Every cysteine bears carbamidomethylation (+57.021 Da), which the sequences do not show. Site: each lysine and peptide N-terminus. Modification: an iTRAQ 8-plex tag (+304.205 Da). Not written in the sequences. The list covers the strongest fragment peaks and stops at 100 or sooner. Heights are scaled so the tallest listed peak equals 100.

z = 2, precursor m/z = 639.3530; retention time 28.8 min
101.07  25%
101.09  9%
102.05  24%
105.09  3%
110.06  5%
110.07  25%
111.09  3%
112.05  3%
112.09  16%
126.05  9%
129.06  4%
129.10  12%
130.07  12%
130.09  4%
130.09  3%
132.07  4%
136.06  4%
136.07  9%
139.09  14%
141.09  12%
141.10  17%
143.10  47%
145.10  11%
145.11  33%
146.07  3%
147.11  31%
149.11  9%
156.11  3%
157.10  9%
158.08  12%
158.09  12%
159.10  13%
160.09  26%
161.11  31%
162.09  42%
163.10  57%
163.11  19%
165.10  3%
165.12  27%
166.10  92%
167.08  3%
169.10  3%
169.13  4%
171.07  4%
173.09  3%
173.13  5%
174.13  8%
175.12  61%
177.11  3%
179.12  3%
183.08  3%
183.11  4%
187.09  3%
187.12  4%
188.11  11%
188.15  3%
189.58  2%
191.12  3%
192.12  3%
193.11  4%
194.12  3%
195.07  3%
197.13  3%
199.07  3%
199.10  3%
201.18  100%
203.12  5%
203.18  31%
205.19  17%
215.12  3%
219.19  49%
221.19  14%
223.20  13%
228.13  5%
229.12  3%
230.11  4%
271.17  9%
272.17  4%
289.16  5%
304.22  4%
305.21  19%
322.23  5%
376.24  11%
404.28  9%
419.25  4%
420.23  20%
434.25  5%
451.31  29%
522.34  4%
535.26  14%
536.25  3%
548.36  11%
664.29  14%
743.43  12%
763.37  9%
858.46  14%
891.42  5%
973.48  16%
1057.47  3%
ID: DDEVQVIR
Confidence in the match: probable, 90%
Modifications: only the fixed ones; Elemental formula: C47[13C]7H92N15[15N]O19; Theoretical neutral mass: 1276.6930 Da; Matched intensity: 20%; Backbone bonds with an ion: 6 of 7; Protein match: GEO07453p1 (RpL26, Q9VVU2); Residues: 52-59; Taxon: Drosophila melanogaster; Observed mass: 1276.691 Da
Annotated peaks:
y1 175.12
imm(Q) 101.07
imm(E) 102.05
b1 420.23
intact tag 305.21
b6-17 973.48
imm(R-17) 112.09
y7 858.46
b2 535.26
b3 664.29
y1-17 158.09
y6 743.43
y2-17 271.17
b4 763.37
b5 891.42

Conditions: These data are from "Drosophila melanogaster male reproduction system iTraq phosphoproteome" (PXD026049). The sample material stems from Drosophila melanogaster. Conditions of this sample: material: male reproductive system (testis, accessory gland, ejaculatory duct, ejaculatory bulb); extract: TiO2 phosphopeptide enrichment; mixed conditions: Wolbachia wMel-infected and uninfected males, 3 replicates each. Proteolysis was carried out with trypsin. The measurements used Q Exactive HF as the mass spectrometer and HCD for fragmentation.